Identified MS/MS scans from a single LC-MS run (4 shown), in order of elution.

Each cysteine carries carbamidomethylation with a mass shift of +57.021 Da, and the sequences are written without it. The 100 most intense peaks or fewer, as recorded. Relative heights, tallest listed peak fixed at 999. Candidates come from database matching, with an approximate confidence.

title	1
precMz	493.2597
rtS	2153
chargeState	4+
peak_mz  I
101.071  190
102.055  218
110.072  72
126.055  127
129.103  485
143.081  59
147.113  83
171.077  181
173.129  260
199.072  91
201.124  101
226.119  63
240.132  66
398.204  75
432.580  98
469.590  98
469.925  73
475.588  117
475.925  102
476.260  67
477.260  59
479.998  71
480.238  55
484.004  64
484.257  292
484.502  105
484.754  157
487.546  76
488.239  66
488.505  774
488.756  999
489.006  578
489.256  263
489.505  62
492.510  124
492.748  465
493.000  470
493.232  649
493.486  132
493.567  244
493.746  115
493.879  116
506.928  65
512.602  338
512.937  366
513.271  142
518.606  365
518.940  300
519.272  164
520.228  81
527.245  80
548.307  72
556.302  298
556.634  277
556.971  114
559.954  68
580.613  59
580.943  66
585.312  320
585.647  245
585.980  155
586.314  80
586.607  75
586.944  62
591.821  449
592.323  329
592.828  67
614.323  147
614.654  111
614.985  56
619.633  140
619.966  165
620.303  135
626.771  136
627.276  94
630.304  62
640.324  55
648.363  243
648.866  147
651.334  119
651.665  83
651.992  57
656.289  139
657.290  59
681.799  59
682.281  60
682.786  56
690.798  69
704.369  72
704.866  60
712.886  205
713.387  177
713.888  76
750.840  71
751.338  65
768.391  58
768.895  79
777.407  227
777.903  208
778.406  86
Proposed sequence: QSSLEEISKHRAEAQQK at M+1 (confidence 0.99)
Calculated monoisotopic mass: 1968.0025 Da
Identified fragments: 101.07: a1, 102.06: imm E, 110.07: imm H, 129.10: y1-18, 147.11: y1, 173.13: internal SL-28, 199.07: b2-17, 201.12: internal SL, 398.20: b4-18, 432.58: y11^3+, 475.59: y12^3+, 475.93: y12^3+ iso1, 476.26: y12^3+ iso2, 484.26: y8^2+, 484.75: y8^2+ iso1, 488.51: precursor-18^4+, 488.76: precursor-17^4+, 489.01: precursor-17^4+ iso1, 489.26: precursor-17^4+ iso2, 489.51: precursor-17^4+ iso3, 518.61: y13^3+, 518.94: y13^3+ iso1, 519.27: y13^3+ iso2, 527.25: b5-18, 548.31: y9^2+, 556.30: y14^3+, 556.63: y14^3+ iso1, 556.97: y14^3+ iso2, 585.31: y15^3+, 585.65: y15^3+ iso1, 585.98: y15^3+ iso2, 586.31: y15^3+ iso3, 591.82: y10^2+, 592.32: y10^2+ iso1, 592.83: y10^2+ iso2, 614.32: y16^3+, 614.65: y16^3+ iso1, 614.99: y16^3+ iso2, 648.36: y11^2+, 648.87: y11^2+ iso1, 656.29: b6-18, 657.29: b6-18 iso1, 704.37: y12-17^2+, 704.87: y12-17^2+ iso1, 712.89: y12^2+, 713.39: y12^2+ iso1, 713.89: y12^2+ iso2, 768.90: y13-17^2+, 777.41: y13^2+, 777.90: y13^2+ iso1, 778.41: y13^2+ iso2

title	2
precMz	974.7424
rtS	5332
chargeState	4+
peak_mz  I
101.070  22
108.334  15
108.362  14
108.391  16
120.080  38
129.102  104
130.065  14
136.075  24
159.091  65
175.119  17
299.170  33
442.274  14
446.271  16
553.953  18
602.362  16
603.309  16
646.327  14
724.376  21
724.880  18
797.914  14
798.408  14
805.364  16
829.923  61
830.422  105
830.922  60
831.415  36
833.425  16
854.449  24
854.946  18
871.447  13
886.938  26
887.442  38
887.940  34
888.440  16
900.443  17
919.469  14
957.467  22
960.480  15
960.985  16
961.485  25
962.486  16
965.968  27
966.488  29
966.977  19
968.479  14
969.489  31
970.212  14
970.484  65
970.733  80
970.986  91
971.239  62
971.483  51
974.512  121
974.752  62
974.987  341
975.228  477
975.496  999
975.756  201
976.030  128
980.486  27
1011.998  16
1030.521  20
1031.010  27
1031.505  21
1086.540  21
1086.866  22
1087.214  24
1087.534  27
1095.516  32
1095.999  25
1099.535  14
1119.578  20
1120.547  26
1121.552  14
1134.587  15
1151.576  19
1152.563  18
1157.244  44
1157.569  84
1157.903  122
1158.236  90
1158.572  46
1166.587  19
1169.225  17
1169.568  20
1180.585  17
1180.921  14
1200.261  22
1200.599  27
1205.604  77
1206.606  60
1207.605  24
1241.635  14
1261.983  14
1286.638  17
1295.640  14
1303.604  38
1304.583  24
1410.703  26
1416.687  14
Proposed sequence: NALKPDNRIESEGGLIETWNPNNKPFQCAGVALSR (confidence 0.99)
Calculated monoisotopic mass: 3894.9435 Da
Precursor mass error: -0.8 ppm
Identified fragments: 101.07: imm Q, 120.08: imm F, 159.09: imm W, 175.12: y1, 299.17: b3, 446.27: y4, 602.36: y6, 603.31: y11^2+, 724.38: y13^2+, 724.88: y13^2+ iso1, 797.91: b15^2+, 829.92: y15^2+, 830.42: y15^2+ iso1, 830.92: y15^2+ iso2, 833.43: y8, 854.45: b16^2+, 854.95: b16^2+ iso1, 886.94: y16^2+, 887.44: y16^2+ iso1, 887.94: y16^2+ iso2, 888.44: y16^2+ iso3, 960.48: b18-18^2+, 960.99: b18-18^2+ iso1, 961.49: y9, 962.49: y9 iso1, 969.49: b18^2+, 970.48: precursor-17^4+, 970.73: precursor-17^4+ iso1, 970.99: y17-18^2+, 971.48: y17-18^2+ iso1, 1030.52: y18^2+, 1086.54: y29^3+, 1086.87: y29^3+ iso1, 1119.58: b20^2+, 1134.59: b10-17, 1151.58: y20^2+, 1157.24: y31^3+, 1157.57: y31^3+ iso1, 1157.90: y31^3+ iso2, 1158.24: y31^3+ iso3, 1205.60: y11, 1206.61: y11 iso1, 1207.61: y11 iso2

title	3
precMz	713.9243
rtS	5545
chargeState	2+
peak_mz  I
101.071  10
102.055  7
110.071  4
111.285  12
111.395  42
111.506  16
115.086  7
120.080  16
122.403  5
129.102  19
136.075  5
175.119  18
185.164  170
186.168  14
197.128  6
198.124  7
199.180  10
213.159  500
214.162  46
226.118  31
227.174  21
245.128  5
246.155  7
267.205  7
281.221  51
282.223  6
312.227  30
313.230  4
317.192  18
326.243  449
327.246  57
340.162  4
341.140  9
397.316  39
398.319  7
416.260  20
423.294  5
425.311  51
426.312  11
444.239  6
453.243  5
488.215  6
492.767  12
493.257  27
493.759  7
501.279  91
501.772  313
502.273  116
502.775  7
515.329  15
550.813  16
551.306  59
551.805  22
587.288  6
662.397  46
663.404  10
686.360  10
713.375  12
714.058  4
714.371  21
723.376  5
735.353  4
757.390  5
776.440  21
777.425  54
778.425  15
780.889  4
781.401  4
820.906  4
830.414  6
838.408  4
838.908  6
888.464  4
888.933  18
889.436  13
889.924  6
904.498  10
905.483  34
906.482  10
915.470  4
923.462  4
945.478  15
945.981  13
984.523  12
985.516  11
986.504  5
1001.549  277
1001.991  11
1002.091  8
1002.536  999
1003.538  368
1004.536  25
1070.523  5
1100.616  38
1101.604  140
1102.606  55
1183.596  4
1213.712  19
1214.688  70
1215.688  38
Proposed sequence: VLIVPQN[Deamidated]FVVAAR (confidence 0.85); else VLIVPQ[Deamidated]NFVVAAR (confidence 0.15)
Too few site-determining ions to place the modification firmly.
Calculated monoisotopic mass: 1425.8344 Da
Precursor mass error: -0.2 ppm
Identified fragments, taking the likeliest candidate: 101.07: imm Q, 120.08: imm F, 175.12: y1, 185.16: a2, 186.17: a2 iso1, 197.13: internal VP, 198.12: internal PQ-28, 199.18: internal LI-28, 213.16: b2, 214.16: b2 iso1, 226.12: internal PQ, 227.17: internal LI, 246.16: y2, 317.19: y3, 326.24: b3, 327.25: b3 iso1, 397.32: a4, 398.32: a4 iso1, 416.26: y4, 423.29: internal LIVP, 425.31: b4, 426.31: b4 iso1, 453.24: y8^2+, 488.22: internal PQN[Deamidated]F, 493.26: y9-17^2+, 493.76: y9-17^2+ iso1, 501.77: y9^2+, 502.27: y9^2+ iso1, 502.78: y9^2+ iso2, 515.33: y5, 551.31: y10^2+, 551.81: y10^2+ iso1, 662.40: y6, 663.40: y6 iso1, 777.43: y7, 778.43: y7 iso1, 888.46: y8-17, 905.48: y8, 906.48: y8 iso1, 1002.54: y9, 1003.54: y9 iso1, 1004.54: y9 iso2, 1101.60: y10, 1102.61: y10 iso1, 1214.69: y11, 1215.69: y11 iso1

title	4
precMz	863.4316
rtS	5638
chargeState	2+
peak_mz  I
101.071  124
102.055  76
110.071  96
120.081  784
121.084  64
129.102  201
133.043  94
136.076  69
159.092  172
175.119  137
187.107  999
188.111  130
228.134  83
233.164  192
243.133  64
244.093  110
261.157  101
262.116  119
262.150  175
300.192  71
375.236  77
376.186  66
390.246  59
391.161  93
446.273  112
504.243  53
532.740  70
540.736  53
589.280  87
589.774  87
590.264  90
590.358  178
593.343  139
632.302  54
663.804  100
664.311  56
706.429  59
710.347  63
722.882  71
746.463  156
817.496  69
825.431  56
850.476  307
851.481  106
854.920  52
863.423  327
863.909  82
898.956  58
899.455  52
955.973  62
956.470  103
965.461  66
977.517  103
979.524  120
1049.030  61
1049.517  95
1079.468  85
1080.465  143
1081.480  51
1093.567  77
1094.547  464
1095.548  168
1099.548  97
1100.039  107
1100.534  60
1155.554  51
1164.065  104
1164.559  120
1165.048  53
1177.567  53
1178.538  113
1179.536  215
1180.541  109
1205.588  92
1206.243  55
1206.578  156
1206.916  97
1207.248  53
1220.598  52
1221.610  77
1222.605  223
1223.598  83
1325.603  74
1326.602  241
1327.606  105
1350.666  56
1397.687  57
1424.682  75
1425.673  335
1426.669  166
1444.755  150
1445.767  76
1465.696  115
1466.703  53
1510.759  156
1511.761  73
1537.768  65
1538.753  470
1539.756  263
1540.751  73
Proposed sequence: LFDQQN[Deamidated]EGSIFAISR (confidence 0.99)
Calculated monoisotopic mass: 1724.8370 Da
Precursor mass error: +6.8 ppm
Identified fragments: 101.07: imm Q, 102.06: imm E, 120.08: imm F, 121.08: imm F iso1, 175.12: y1, 233.16: a2, 261.16: b2, 262.15: y2, 375.24: y3, 376.19: b3, 391.16: internal FDQ, 446.27: y4, 504.24: b4, 593.34: y5, 632.30: b5, 706.43: y6, 850.48: y8, 851.48: y8 iso1, 854.92: precursor-17^2+, 863.42: precursor^2+, 979.52: y9, 1094.55: y10, 1095.55: y10 iso1, 1205.59: y11-17, 1222.61: y11, 1223.60: y11 iso1, 1350.67: y12, 1465.70: y13, 1466.70: y13 iso1

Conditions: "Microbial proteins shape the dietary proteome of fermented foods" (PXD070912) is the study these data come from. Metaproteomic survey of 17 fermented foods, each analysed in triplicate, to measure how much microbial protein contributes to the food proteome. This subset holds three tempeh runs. Sample conditions: material: tempeh; extract: SDS lysate, S-Trap tryptic peptides. Proteins were subjected to digestion with trypsin. Run on Orbitrap Exploris 480, fragmented with HCD.